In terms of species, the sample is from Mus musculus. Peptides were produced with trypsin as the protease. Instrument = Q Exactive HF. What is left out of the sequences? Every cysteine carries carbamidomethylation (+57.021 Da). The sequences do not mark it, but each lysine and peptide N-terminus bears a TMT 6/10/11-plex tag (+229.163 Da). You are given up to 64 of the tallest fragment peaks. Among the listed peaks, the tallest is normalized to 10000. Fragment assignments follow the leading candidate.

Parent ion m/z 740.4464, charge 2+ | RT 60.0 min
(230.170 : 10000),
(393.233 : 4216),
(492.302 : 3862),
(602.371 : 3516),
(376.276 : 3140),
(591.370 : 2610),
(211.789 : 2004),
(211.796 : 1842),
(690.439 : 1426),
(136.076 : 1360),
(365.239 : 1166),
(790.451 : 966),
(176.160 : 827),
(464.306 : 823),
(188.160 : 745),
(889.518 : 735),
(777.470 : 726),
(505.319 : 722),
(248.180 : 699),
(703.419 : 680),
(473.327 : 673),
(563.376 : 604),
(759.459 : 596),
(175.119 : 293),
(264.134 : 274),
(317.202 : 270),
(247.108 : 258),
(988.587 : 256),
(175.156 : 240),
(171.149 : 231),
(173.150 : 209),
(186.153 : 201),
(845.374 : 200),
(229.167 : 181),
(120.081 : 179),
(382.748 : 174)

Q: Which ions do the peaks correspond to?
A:
immonium Y: 136.076
cleaved tag: 230.170
a1+: 365.239
y1+: 376.276
b1+: 393.233
a2+: 464.306
b2+: 492.302
y2+: 505.319
a3+: 563.376
b3+: 591.370
y3+: 602.371
b4+: 690.439
y4+: 703.419
b5-H2O+: 759.459
b5+: 777.470
y5+: 790.451
y6+: 889.518
y7+: 988.587

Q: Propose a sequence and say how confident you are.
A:
  YVVVSTPEK, 99%